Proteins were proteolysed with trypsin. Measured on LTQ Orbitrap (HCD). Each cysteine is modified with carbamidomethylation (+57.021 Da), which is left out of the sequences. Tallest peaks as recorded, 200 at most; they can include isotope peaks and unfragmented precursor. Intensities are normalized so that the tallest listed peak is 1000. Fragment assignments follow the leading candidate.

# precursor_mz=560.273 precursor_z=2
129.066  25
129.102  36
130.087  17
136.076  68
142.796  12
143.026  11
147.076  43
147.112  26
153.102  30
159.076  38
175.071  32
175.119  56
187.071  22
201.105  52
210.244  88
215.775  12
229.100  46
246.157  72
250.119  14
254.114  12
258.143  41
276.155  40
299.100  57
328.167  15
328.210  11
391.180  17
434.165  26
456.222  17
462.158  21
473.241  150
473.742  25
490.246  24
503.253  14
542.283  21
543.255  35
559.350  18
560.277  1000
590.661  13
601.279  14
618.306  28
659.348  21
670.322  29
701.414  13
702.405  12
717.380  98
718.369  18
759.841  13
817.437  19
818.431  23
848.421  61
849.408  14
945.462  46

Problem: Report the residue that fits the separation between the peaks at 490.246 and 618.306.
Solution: Taking the difference yields 128.060, in agreement with glutamine (Q), residue mass 128.059.

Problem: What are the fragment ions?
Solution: y1 = 147.112; y2 = 276.155; y3 = 391.180; y4 = 490.246; y5 = 618.306; y6 = 717.380; y7 = 848.421; y8 = 945.462; y8^2 = 473.241; b2 = 175.071; y1-H2O = 129.102; y1-NH3 = 130.087; y2-H2O = 258.143; y5-NH3 = 601.279; b3-H2O = 254.114; a2 = 147.076; internal PMV = 328.167; internal PMVQVD = 670.322; y8^2 13C = 473.742

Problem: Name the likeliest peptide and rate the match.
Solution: SSPMVQVDEK
Reliability: confident
Competing matches: none found